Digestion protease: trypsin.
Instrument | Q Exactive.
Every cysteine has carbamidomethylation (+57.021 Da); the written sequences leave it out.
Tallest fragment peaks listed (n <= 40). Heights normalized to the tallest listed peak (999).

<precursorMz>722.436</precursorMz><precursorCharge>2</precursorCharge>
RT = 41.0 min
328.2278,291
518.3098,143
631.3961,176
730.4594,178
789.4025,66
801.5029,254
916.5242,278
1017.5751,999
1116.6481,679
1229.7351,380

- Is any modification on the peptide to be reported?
  No, there is none to report.

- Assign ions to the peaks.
  518.31 is y4, 631.40 is y5, 730.46 is y6, 801.50 is y7, 916.52 is y8, 1017.58 is y9, 1116.65 is y10, 1229.74 is y11, 328.23 is b3

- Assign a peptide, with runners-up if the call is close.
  {"TLLVTDAVIFVPR": 0.99}

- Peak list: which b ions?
  b3.

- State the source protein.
  (thale cress) hypothetical protein (AT9943_LOCUS9770, A0A7G2EEM9), residues 251 to 263 (shared; other genes: 3).

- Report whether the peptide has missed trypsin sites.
  No missed sites.